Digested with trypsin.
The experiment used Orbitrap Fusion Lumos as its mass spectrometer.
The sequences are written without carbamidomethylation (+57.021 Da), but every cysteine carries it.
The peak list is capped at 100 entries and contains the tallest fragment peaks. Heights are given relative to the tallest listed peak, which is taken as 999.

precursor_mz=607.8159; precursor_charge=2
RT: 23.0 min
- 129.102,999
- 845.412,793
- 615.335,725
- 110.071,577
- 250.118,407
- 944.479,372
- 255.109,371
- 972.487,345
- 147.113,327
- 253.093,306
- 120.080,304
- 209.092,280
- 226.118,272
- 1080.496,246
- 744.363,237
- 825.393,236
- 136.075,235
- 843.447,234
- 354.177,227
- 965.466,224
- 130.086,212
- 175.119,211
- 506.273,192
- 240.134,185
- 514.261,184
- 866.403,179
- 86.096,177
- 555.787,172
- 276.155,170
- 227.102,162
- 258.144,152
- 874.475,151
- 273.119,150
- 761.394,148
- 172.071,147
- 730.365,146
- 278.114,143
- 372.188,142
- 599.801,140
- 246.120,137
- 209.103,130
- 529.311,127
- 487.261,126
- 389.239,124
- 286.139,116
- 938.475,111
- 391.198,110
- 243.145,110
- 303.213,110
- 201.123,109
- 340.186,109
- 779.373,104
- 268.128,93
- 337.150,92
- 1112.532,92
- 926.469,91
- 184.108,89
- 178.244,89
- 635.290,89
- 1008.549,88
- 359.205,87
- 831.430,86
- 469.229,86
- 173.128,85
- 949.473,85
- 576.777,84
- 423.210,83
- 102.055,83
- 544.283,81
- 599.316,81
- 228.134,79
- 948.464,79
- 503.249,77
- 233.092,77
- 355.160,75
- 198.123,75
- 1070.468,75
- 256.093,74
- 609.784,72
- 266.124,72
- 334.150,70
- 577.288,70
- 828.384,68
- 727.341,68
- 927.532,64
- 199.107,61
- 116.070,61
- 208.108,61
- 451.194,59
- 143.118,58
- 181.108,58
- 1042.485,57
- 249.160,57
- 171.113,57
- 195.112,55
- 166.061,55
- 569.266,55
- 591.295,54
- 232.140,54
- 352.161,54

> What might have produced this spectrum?
  NKEIDPELEK (99%)

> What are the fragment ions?
ion	m/z
y1+	147.113
y2+	276.155
y3+	389.239
y5+	615.335
y6+	730.365
y7+	843.447
y8+	972.487
b2+	243.145
b3+	372.188
y1-H2O+	129.102
y1-NH3+	130.086
y2-H2O+	258.144
b2-NH3+	226.118
b3-H2O+	354.177
b3-NH3+	355.160
int. PEL	340.186
int. PELE	469.229
Imm-L/I	86.096
Imm-E	102.055

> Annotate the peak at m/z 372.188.
m/z 372.188 is assigned as b3+, that is, the first 3 residues (NKE), charge 1+.

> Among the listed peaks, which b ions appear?
b2 and b3.